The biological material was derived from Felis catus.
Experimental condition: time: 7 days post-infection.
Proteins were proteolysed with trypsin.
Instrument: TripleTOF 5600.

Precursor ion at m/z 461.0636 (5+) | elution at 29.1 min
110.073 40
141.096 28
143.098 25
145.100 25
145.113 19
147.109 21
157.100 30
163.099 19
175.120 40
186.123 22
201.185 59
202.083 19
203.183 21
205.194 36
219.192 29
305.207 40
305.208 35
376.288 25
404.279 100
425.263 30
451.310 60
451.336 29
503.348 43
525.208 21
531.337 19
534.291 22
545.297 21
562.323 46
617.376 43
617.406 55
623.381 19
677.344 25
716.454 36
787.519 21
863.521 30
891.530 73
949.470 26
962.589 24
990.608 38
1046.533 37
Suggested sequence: (itraq8)-VVNVANVGVVPSGQDHIHR, 90%
Modifications: an iTRAQ 8-plex tag on the N-terminus; Mass error: +6.9 ppm; Matched intensity: 35%; Cleavages seen: 9 of 18; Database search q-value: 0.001; Residues whose order the peaks leave open: N3-V4, A5-V10, S12-Q14, I17-H18
Peak labels:
  110.073 H immonium
  175.120 y1
  376.288 a1
  404.279 b1
  425.263 y3
  503.348 b2
  545.297 y4-17
  562.323 y4
  677.344 y5
  716.454 b4
  949.470 y8
  1046.533 y9